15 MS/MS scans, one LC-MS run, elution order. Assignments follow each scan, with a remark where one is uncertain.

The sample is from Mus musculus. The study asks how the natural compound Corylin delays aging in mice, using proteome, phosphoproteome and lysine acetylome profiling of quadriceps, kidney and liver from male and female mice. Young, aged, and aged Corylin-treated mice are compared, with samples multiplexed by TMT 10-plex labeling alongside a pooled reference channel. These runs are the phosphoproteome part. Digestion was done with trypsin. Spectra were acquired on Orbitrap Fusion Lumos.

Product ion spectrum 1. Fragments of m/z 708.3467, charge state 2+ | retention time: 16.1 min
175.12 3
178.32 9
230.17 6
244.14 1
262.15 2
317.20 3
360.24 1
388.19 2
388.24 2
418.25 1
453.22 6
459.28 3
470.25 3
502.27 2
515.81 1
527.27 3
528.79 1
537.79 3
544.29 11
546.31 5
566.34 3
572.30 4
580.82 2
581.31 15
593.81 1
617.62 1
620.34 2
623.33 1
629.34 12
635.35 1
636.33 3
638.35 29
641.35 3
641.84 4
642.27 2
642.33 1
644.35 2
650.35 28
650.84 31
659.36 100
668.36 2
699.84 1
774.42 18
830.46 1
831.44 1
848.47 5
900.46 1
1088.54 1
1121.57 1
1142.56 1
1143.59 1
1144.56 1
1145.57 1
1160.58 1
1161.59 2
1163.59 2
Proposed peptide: [TMT6plex]-SAASIDGS[Phospho]RSR
Confidence: fairly high, 90%
Also possible: [TMT6plex]-SAASIDGSRS[Phospho]R, very low, 10%
Assigned peaks, assuming the first: y1 at 175.12, y2 at 262.15, y3 at 418.25, y5 at 642.27, b1 at 317.20, b2 at 388.24, b3 at 459.28, b4 at 546.31, b6 at 774.42, b7 at 831.44, y2-H2O at 244.14, y5-H3PO4 at 544.29, b8-H3PO4 at 900.46, b9-H3PO4 2+ at 528.79, b10-H3PO4 at 1143.59, b10-H3PO4 2+ at 572.30, a2 at 360.24, p-H3PO4 2+ at 659.36, p-NH3 2+ at 699.84, intact tag at 230.17

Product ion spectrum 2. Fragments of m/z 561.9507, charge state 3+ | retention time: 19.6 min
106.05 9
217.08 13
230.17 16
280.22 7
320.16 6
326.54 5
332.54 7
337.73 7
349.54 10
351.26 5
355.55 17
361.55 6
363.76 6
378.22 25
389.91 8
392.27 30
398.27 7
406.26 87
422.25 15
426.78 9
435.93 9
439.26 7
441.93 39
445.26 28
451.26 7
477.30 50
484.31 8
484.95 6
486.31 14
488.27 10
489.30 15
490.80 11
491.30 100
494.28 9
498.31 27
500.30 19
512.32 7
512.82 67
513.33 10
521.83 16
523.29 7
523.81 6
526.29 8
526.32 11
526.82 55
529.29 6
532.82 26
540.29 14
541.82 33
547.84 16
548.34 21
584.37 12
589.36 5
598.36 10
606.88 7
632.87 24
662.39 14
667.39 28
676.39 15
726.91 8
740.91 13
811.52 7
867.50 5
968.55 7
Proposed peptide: [TMT6plex]-SK[TMT6plex]HPSSIS[Phospho]SES
Confidence: low, 40%
Also possible: [TMT6plex]-SK[TMT6plex]HPS[Phospho]SISSES, very low, 35%; [TMT6plex]-SK[TMT6plex]HPSS[Phospho]ISSES, very low, 20%
Assigned peaks, assuming the first: y1 at 106.05, b2 2+ at 337.73, b3 at 811.52, b3 2+ at 406.26, b5 2+ at 498.31, b6 2+ at 541.82, b7 2+ at 598.36, y2-H2O at 217.08, b5-H2O 2+ at 489.30, b6-H2O 2+ at 532.82, b7-H2O 2+ at 589.36, b8-H3PO4 2+ at 632.87, b9-H3PO4 2+ at 676.39, b10-H3PO4 2+ at 740.91, p-H3PO4 3+ at 529.29, intact tag at 230.17

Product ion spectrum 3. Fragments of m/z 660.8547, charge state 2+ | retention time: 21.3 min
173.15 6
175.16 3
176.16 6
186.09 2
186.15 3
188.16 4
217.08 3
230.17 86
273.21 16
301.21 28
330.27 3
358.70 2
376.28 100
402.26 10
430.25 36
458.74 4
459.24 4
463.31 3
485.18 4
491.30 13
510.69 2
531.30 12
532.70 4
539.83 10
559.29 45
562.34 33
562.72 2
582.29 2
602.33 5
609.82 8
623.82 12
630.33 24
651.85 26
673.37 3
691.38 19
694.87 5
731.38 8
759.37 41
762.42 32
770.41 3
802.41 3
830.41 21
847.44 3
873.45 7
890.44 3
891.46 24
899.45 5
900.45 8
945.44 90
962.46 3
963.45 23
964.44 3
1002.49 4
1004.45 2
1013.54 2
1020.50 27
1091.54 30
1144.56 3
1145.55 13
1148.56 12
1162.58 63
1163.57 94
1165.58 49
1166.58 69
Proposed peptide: [TMT6plex]-AEQ[Deamidated]AEADK[TMT6plex]
Confidence: high, 99%
Assigned peaks: y1 at 376.28, y2 at 491.30, y3 at 562.34, y4 at 691.38, y5 at 762.42, y6 at 891.46, y7 at 1020.50, b1 at 301.21, b2 at 430.25, b3 at 559.29, b4 at 630.33, b5 at 759.37, b6 at 830.41, b7 at 945.44, y4-H2O at 673.37, y6-H2O at 873.45, y7-H2O at 1002.49, a1 at 273.21, a2 at 402.26, a3 at 531.30, a4 at 602.33, a5 at 731.38, a6 at 802.41, p-H2O 2+ at 651.85, intact tag at 230.17

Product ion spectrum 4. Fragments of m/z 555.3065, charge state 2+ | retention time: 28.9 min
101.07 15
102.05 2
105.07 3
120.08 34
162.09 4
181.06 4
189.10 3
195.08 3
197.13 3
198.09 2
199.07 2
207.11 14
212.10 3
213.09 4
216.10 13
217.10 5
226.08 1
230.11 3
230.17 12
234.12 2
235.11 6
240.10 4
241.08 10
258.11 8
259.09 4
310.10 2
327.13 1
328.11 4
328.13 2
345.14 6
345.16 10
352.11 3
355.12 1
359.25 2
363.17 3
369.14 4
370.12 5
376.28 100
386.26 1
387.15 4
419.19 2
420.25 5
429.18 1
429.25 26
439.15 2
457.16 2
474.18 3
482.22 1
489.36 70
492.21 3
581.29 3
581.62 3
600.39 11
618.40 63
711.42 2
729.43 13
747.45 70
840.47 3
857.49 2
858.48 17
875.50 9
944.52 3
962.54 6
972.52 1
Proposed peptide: FSQEEIK[TMT6plex]
Confidence: high, 99%
Assigned peaks: y1 at 376.28, y2 at 489.36, y3 at 618.40, y4 at 747.45, y5 at 875.50, y6 at 962.54, b2 at 235.11, b3 at 363.17, b4 at 492.21, y1-NH3 at 359.25, y3-H2O at 600.39, y4-H2O at 729.43, y5-H2O at 857.49, y5-NH3 at 858.48, y5-H2O 2+ at 429.25, y6-H2O at 944.52, b2-H2O at 217.10, b3-H2O at 345.16, a2 at 207.11, internal SQ-H2O at 198.09, internal SQ at 216.10, internal QE-CO at 230.11, internal QE-H2O at 240.10, internal EE-H2O at 241.08, internal QE at 258.11, internal EE at 259.09, internal SQE-H2O at 327.13, internal SQE at 345.14, internal QEE-H2O at 369.14, internal QEE at 387.15, internal SQEE at 474.18, imm Q at 101.07, imm E at 102.05, imm F at 120.08, intact tag at 230.17

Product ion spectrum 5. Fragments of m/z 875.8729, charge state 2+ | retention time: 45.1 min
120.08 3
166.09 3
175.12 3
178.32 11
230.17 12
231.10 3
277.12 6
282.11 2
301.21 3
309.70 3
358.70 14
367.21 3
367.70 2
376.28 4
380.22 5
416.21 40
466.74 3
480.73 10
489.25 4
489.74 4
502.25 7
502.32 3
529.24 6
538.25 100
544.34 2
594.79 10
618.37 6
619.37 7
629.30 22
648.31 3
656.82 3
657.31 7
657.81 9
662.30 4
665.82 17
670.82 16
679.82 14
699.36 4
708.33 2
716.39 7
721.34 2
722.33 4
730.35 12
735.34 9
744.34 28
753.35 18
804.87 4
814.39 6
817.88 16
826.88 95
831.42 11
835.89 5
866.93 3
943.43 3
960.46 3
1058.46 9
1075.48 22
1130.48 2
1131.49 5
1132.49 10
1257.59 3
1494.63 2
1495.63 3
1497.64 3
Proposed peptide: [TMT6plex]-ASRGDDEDIS[Phospho]TEF
Confidence: fairly high, 95%
Assigned peaks: y1 at 166.09, b1 at 301.21, b3 at 544.34, b5 at 716.39, b6 at 831.42, b6 2+ at 416.21, b7 at 960.46, b7 2+ at 480.73, b8 at 1075.48, b8 2+ at 538.25, b9 2+ at 594.79, y2-H2O at 277.12, b5-NH3 at 699.36, b6-NH3 at 814.39, b7-NH3 at 943.43, b8-NH3 at 1058.46, b8-H2O 2+ at 529.24, b10-H3PO4 at 1257.59, b10-H3PO4 2+ at 629.30, b11-H3PO4 2+ at 679.82, b12-H3PO4 2+ at 744.34, p-H3PO4 2+ at 826.88, internal TE at 231.10, imm F at 120.08, intact tag at 230.17

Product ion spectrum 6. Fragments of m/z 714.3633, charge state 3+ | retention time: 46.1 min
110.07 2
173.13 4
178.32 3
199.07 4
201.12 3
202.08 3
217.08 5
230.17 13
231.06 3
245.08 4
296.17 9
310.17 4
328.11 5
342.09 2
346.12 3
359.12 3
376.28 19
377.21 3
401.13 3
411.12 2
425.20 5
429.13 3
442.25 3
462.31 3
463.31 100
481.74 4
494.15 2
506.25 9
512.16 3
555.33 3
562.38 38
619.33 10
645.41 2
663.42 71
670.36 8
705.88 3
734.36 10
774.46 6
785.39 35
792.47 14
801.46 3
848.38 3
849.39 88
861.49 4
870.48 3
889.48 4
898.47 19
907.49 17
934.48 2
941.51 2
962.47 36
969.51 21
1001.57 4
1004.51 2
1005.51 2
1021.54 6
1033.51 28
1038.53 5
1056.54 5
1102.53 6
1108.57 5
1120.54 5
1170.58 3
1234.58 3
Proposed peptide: [TMT6plex]-M[Oxidation]EIDDLASNDETVSK[TMT6plex]
Confidence: medium, 75%
Also possible: other, very low, 25%
Assigned peaks: y1 at 376.28, y2 at 463.31, y3 at 562.38, y4 at 663.42, y5 at 792.47, y6 at 907.49, y7 at 1021.54, y8 at 1108.57, b1 at 377.21, b2 at 506.25, b3 at 619.33, b4 at 734.36, b5 at 849.39, b6 at 962.47, b7 at 1033.51, b8 at 1120.54, b9 at 1234.58, y4-H2O at 645.41, y5-H2O at 774.46, y6-H2O at 889.48, y7-NH3 at 1004.51, b2-CH4SO at 442.25, b3-CH4SO at 555.33, b4-CH4SO at 670.36, b5-CH4SO at 785.39, b6-CH4SO at 898.47, b7-CH4SO at 969.51, b8-CH4SO at 1056.54, b8-H2O at 1102.53, b9-CH4SO at 1170.58, a6 at 934.48, a7 at 1005.51, internal TV-CO at 173.13, internal TV at 201.12, internal SN at 202.08, internal DE-CO at 217.08, internal DD at 231.06, internal DE at 245.08, internal DET-H2O at 328.11, internal DET at 346.12, internal NDE at 359.12, intact tag at 230.17

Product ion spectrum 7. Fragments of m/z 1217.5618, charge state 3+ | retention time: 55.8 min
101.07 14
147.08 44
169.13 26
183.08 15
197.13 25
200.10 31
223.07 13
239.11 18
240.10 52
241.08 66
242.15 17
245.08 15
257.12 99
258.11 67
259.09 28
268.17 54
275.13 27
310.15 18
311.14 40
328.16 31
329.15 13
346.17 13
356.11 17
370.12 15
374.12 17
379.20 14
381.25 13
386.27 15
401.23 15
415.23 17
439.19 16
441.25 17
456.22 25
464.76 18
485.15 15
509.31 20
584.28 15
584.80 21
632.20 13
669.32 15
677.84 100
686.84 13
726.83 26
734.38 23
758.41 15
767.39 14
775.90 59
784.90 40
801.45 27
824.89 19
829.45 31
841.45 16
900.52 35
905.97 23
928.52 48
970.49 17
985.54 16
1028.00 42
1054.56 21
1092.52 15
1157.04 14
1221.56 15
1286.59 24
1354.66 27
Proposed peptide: [TMT6plex]-RGNNSAVGS[Phospho]NADLTIEEDEEEEPVALQQAQQ
Confidence: high, 99%
Assigned peaks: y1 at 147.08, y2 at 275.13, y3 at 346.17, b1 at 386.27, b5 at 758.41, b6 at 829.45, b6 2+ at 415.23, b7 at 928.52, b7 2+ at 464.76, b8 at 985.54, b12 2+ at 726.83, y2-H2O at 257.12, y2-NH3 at 258.11, y3-H2O at 328.16, y3-NH3 at 329.15, y4-H2O at 456.22, b9-H3PO4 at 1054.56, b10-H3PO4 2+ at 584.80, b12-H3PO4 at 1354.66, b12-H3PO4 2+ at 677.84, b13-H3PO4 2+ at 734.38, b14-H3PO4 2+ at 784.90, b14-H2O 2+ at 824.89, b15-H3PO4 2+ at 841.45, b16-H3PO4 2+ at 905.97, b17-H3PO4 2+ at 970.49, b18-H3PO4 2+ at 1028.00, b19-H3PO4 2+ at 1092.52, b20-H3PO4 2+ at 1157.04, b21-H3PO4 2+ at 1221.56, a6 at 801.45, a7 at 900.52, internal PV-CO at 169.13, internal PV at 197.13, internal QA at 200.10, internal EE-H2O at 241.08, internal LQ at 242.15, internal ED at 245.08, internal EE at 259.09, internal PVA at 268.17, internal EED-H2O at 356.11, internal EED at 374.12, internal PVAL at 381.25, internal ALQQ at 441.25, internal PVALQ at 509.31, imm Q at 101.07

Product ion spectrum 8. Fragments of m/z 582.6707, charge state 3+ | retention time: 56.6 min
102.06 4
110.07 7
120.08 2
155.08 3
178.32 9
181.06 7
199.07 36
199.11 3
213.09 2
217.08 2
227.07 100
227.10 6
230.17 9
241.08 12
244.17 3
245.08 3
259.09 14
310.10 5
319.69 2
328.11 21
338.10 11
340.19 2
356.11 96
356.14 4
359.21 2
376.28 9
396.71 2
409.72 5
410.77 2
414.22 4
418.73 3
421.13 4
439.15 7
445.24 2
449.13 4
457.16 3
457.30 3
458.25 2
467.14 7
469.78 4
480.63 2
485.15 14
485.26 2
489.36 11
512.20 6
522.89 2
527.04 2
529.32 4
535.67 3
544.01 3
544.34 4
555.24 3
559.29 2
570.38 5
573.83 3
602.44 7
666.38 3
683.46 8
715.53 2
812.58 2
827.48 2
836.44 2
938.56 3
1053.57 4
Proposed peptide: [TMT6plex]-ELGHTS[Phospho]PLLLK[TMT6plex]
Confidence: low, 55%
Also possible: [TMT6plex]-ELGHT[Phospho]SPLLLK[TMT6plex], very low, 30%
Assigned peaks, assuming the first: y1 at 376.28, y2 at 489.36, y3 at 602.44, y4 at 715.53, y5 at 812.58, b1 at 359.21, b3 at 529.32, b4 at 666.38, b6-H3PO4 at 836.44, b6-H3PO4 2+ at 418.73, imm E at 102.06, imm H at 110.07, intact tag at 230.17

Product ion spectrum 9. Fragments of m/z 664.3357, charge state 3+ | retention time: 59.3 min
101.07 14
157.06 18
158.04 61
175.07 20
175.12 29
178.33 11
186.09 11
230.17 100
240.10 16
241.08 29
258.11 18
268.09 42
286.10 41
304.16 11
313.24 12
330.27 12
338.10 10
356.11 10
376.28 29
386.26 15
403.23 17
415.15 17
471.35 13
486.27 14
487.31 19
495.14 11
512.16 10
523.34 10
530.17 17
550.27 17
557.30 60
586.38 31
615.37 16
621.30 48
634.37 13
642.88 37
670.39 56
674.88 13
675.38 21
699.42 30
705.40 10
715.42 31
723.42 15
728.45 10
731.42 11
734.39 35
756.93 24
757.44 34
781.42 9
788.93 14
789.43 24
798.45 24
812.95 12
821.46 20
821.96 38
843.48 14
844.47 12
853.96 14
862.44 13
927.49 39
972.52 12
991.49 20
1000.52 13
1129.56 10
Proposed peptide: [TMT6plex]-GQEDLK[Succinyl]EQLAM[Oxidation]VER
Confidence: low, 40%
Also possible: other, low, 60%
Assigned peaks: y1 at 175.12, y2 at 304.16, y3 at 403.23, y4 at 550.27, y5 at 621.30, y6 at 734.39, y7 at 862.44, y8 at 991.49, b6 at 1000.52, b7 at 1129.56, y4-CH4SO at 486.27, y5-CH4SO at 557.30, y6-CH4SO at 670.39, y7-CH4SO at 798.45, y8-CH4SO at 927.49, a6 at 972.52, imm Q at 101.07, intact tag at 230.17

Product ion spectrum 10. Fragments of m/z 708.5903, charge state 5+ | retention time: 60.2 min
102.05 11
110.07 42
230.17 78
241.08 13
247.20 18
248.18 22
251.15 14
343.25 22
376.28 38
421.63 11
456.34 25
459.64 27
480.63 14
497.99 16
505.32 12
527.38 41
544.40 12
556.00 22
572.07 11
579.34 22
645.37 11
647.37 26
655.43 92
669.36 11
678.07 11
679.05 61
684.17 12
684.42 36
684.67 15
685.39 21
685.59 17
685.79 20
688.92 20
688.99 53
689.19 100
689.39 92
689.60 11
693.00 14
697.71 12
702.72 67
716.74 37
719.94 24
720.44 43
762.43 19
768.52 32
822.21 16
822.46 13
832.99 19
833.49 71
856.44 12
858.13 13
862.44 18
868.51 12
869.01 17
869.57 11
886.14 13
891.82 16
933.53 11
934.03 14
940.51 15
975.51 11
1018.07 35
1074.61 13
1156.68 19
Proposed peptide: [TMT6plex]-ILAQITGTEHLT[Phospho]ESEN[Deamidated]DNTK[TMT6plex]K[TMT6plex]AK[TMT6plex]
Confidence: medium, 75%
Also possible: [TMT6plex]-ILAQITGTEHLT[Phospho]ESENDN[Deamidated]TK[TMT6plex]K[TMT6plex]AK[TMT6plex], very low, 15%
Assigned peaks, assuming the first: y1 at 376.28, y5 3+ at 421.63, y6 3+ at 459.64, y7 3+ at 497.99, y9 2+ at 868.51, y9 3+ at 579.34, b1 at 343.25, b2 at 456.34, b3 at 527.38, b4 at 655.43, b5 at 768.52, b6 at 869.57, b9 at 1156.68, b10 2+ at 647.37, y12-H3PO4 2+ at 1018.07, y13-H3PO4 2+ at 1074.61, b16-H3PO4 2+ at 975.51, p-H3PO4 5+ at 688.99, imm E at 102.05, imm H at 110.07, intact tag at 230.17, p-H3PO4 5+ M+1 at 689.19, p-H3PO4 5+ M+2 at 689.39, p-H3PO4 5+ M+3 at 689.60, y9 2+ M+1 at 869.01

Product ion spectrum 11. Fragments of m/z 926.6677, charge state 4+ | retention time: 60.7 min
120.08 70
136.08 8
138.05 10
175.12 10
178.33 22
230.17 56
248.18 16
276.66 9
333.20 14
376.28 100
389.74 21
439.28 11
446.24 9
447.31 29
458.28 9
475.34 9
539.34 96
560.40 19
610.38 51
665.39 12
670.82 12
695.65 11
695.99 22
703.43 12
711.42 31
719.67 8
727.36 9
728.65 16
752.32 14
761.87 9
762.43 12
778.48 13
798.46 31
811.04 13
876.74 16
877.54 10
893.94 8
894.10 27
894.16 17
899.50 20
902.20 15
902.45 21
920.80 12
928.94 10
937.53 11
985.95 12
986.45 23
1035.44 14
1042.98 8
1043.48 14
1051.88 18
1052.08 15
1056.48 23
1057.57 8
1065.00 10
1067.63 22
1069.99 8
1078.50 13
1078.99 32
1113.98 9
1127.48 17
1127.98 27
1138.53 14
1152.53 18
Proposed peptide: [TMT6plex]-SEHSEAADQRLS[Phospho]TYS[Phospho]DGGAFFSATSTAYK[TMT6plex] isolated at M+1
Confidence: low, 60%
Also possible: [TMT6plex]-SEHSEAADQRLS[Phospho]TY[Phospho]SDGGAFFSATSTAYK[TMT6plex] isolated at M+1, very low, 15%; [TMT6plex]-SEHSEAADQRLS[Phospho]T[Phospho]YSDGGAFFSATSTAYK[TMT6plex] isolated at M+1, very low, 10%
Assigned peaks, assuming the first: y1 at 376.28, y2 at 539.34, y3 at 610.38, y4 at 711.42, y5 at 798.46, y6 at 899.50, y8 at 1057.57, b2 at 446.24, b8 at 1056.48, b10 2+ at 670.82, b11 2+ at 727.36, b12-H3PO4 2+ at 761.87, b19-H3PO4 2+ at 1127.48, imm F at 120.08, imm Y at 136.08, intact tag at 230.17, b19-H3PO4 2+ M+1 at 1127.98

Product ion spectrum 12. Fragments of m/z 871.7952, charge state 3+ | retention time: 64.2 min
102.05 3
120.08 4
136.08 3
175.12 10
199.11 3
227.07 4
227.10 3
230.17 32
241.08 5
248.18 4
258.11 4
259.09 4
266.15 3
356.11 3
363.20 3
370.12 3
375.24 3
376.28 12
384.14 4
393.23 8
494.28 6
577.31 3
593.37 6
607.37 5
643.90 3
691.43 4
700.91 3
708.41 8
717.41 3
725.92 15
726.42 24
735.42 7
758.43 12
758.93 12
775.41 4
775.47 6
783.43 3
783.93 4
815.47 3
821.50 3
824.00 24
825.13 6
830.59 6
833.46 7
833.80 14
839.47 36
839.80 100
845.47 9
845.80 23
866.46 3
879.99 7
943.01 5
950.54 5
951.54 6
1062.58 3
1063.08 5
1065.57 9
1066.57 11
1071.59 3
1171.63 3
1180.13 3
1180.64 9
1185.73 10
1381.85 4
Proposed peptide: [TMT6plex]-YTLTLEN[Deamidated]S[Phospho]SGTK[TMT6plex]SAFVTVR
Confidence: fairly high, 85%
Also possible: other, very low, 15%
Assigned peaks: y1 at 175.12, y3 at 375.24, b1 at 393.23, b2 at 494.28, b3 at 607.37, b4 at 708.41, b5 at 821.50, b6 at 950.54, b7 at 1065.57, y12-H3PO4 2+ at 725.92, y13-H3PO4 2+ at 783.43, imm E at 102.05, imm F at 120.08, imm Y at 136.08, intact tag at 230.17, y12-H3PO4 2+ M+1 at 726.42, y13-H3PO4 2+ M+1 at 783.93, b6 M+1 at 951.54, b7 M+1 at 1066.57

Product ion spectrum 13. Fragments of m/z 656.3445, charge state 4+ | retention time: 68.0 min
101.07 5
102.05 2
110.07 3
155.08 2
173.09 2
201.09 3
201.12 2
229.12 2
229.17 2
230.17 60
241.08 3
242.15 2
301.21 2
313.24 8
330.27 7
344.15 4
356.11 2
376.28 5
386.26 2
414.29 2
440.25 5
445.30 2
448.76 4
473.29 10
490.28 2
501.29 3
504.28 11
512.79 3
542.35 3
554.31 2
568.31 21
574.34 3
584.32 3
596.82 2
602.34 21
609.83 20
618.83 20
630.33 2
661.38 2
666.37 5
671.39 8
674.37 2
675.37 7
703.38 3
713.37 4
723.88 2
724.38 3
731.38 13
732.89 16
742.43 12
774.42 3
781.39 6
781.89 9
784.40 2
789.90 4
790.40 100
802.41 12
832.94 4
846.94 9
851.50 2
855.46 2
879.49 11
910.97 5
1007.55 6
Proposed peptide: [TMT6plex]-ALQEAHQQTLDDLQAEED[Dehydrated]K[TMT6plex]
Confidence: fairly high, 85%
Also possible: other, very low, 15%
Assigned peaks: y1 at 376.28, y2 at 473.29, y3 at 602.34, y4 at 731.38, y5 at 802.41, b1 at 301.21, b2 at 414.29, b3 at 542.35, b4 at 671.39, b5 at 742.43, b6 at 879.49, b6 2+ at 440.25, b7 at 1007.55, b7 2+ at 504.28, b8 2+ at 568.31, b9 2+ at 618.83, b10 2+ at 675.37, b11 2+ at 732.89, b12 2+ at 790.40, b13 2+ at 846.94, b14 2+ at 910.97, y3-H2O at 584.32, y4-H2O at 713.37, y5-H2O at 784.40, b9-H2O 2+ at 609.83, b10-H2O 2+ at 666.37, b11-H2O 2+ at 723.88, b11-NH3 2+ at 724.38, b12-H2O 2+ at 781.39, b12-NH3 2+ at 781.89, a6 at 851.50, internal EA-CO at 173.09, internal EA at 201.09, internal LD-CO at 201.12, internal LD at 229.12, internal LQ at 242.15, internal LDD at 344.15, internal EED[Dehydrated] at 356.11, imm Q at 101.07, imm E at 102.05, imm H at 110.07, intact tag at 230.17

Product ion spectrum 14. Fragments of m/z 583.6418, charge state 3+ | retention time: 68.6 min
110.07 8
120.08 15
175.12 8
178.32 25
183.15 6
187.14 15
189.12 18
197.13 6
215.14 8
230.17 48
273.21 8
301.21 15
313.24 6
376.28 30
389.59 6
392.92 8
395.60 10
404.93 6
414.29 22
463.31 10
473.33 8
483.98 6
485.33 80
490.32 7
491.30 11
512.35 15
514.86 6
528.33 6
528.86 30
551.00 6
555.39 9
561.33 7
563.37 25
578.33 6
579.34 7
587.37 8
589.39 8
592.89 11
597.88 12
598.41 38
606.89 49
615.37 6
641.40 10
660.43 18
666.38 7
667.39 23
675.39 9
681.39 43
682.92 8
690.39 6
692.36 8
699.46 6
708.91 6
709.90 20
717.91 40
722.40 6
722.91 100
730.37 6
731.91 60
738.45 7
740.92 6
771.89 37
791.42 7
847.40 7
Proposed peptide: [TMT6plex]-ALAITK[TMT6plex]S[Phospho]SC[Methylthio]TIG
Confidence: fairly high, 90%
Also possible: [TMT6plex]-ALAITK[TMT6plex]SS[Phospho]C[Methylthio]TIG, very low, 10%
Assigned peaks, assuming the first: y2 at 189.12, b1 at 301.21, b2 at 414.29, b3 at 485.33, b4 at 598.41, b5 at 699.46, b6 2+ at 528.86, b9 2+ at 730.37, b7-H3PO4 2+ at 563.37, b8-H3PO4 2+ at 606.89, b9-H3PO4 2+ at 681.39, b10-H3PO4 2+ at 731.91, b10-H2O 2+ at 771.89, a1 at 273.21, internal IT-CO at 187.14, internal IT-H2O at 197.13, internal IT at 215.14, intact tag at 230.17

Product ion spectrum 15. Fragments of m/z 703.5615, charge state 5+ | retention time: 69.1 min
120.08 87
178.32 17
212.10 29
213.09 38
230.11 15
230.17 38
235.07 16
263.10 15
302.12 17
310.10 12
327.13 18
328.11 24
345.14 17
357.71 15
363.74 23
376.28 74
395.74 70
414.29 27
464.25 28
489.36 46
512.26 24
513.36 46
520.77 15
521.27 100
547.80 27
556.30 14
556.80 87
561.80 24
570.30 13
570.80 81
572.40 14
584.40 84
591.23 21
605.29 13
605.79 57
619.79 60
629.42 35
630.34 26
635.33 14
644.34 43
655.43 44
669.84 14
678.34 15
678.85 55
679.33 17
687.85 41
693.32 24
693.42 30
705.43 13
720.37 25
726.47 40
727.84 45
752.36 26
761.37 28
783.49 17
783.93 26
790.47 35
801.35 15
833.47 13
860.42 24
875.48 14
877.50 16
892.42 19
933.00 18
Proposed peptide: [TMT6plex]-IAVAAQNC[Methylthio]YK[TMT6plex]VTN[Deamidated]GAFT[Phospho]GEISPGM[Oxidation]IK[TMT6plex]
Confidence: medium, 70%
Also possible: [TMT6plex]-IAVAAQNC[Methylthio]YK[TMT6plex]VTNGAFT[Phospho]GEISPGM[Oxidation]IK[TMT6plex] isolated at M+1, very low, 10%; [TMT6plex]-IAVAAQNC[Methylthio]YK[TMT6plex]VT[Phospho]NGAFTGEISPGM[Oxidation]IK[TMT6plex] isolated at M+1, very low, 5%; other, very low, 15%
Assigned peaks, assuming the first: y1 at 376.28, y2 at 489.36, y4 at 693.42, y5 at 790.47, y5 2+ at 395.74, y6 at 877.50, y10 2+ at 679.33, b2 at 414.29, b3 at 513.36, b4 at 584.40, b5 at 655.43, b6 at 783.49, b10 2+ at 783.93, b11 2+ at 833.47, y3-CH4SO at 572.40, y4-CH4SO at 629.42, y5-CH4SO at 726.47, y5-CH4SO 2+ at 363.74, b13-NH3 2+ at 933.00, internal PGM[Oxidation] at 302.12, internal TN[Deamidated]GA at 345.14, imm F at 120.08, intact tag at 230.17